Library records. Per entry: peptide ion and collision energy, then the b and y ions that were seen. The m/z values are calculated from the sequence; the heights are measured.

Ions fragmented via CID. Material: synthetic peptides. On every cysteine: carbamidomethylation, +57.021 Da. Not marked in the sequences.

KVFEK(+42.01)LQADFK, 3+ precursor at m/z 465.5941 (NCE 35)
147.113 1 y1
228.171 3 b2
294.181 26 y2
304.656 15 y5^2+
337.697 61 b5^2+
361.198 10 y6^2+
375.239 7 b3
394.239 57 b6^2+
409.208 15 y3
446.250 9 y7^2+
458.269 4 b7^2+
480.245 74 y4
493.787 19 b8^2+
504.282 7 b4
510.772 10 y8^2+
551.301 24 b9^2+
584.306 5 y9^2+
608.304 100 y5
624.835 8 b10^2+
633.840 4 y10^2+
674.387 83 b5
721.388 15 y6
787.471 21 b6
915.530 1 b7

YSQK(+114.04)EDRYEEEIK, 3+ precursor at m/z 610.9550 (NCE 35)
251.103 9 b2
260.197 41 y2
311.153 1 b4^2+
375.674 2 b5^2+
379.161 2 b3
389.239 6 y3
483.748 31 y7^2+
511.239 12 b7^2+
518.282 13 y4
541.262 75 y8^2+
605.783 3 y9^2+
621.299 3 b4
647.325 5 y5
657.291 14 b9^2+
721.813 24 b10^2+
726.852 51 y10^2+
750.342 18 b5
786.334 76 b11^2+
790.881 100 y11^2+
810.388 7 y6
834.397 65 y12^2+
842.876 19 b12^2+
865.369 7 b6
966.489 3 y7
1021.470 4 b7
1184.533 1 b8
1313.576 1 b9

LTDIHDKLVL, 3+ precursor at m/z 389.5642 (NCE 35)
132.102 6 y1
215.139 10 b2
231.170 2 y2
290.658 2 b5^2+
330.166 7 b3
362.721 6 y6^2+
419.263 49 y7^2+
468.761 3 b8^2+
476.777 54 y8^2+
518.295 14 b9^2+
527.301 100 y9^2+
587.376 5 y5
823.431 1 b7

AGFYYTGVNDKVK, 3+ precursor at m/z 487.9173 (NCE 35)
147.113 7 y1
187.642 3 y3^2+
245.155 3 y4^2+
246.181 12 y2
276.134 11 b3
302.177 9 y5^2+
351.711 9 y6^2+
374.276 6 y3
380.222 18 y7^2+
430.745 19 y8^2+
439.198 21 b4
512.277 44 y9^2+
593.809 100 y10^2+
602.261 18 b5
603.346 72 y5
608.785 7 b11^2+
658.320 16 b12^2+
667.343 84 y11^2+
695.854 76 y12^2+
702.414 11 y6
703.309 10 b6
759.436 16 y7
760.330 26 b7
859.398 4 b8
860.484 9 y8
1023.547 3 y9